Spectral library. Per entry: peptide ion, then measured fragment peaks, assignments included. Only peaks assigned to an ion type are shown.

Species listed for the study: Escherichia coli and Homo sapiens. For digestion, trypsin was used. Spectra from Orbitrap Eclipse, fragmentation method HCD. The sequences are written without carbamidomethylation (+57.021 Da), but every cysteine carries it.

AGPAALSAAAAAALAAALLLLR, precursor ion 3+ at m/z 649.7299
(175.119,22.0%) "y1"
(185.128,11.6%) "AL internal"
(288.203,17.7%) "y2"
(297.155,20.6%) "b4"
(368.193,12.8%) "b5"
(401.287,31.4%) "y3"
(481.275,19.5%) "b6"
(514.372,44.5%) "y4"
(627.455,57.8%) "y5"
(698.493,61.5%) "y6"
(710.383,14.9%) "b9"
(769.529,81.8%) "y7"
(781.419,37.3%) "b10"
(840.567,100.0%) "y8"
(852.460,24.7%) "b11"
(923.496,37.6%) "b12"
(953.654,26.9%) "y9"
(994.532,61.7%) "b13"
(1024.686,22.5%) "y10"
(1095.725,15.6%) "y11"
Confidence: high, 99%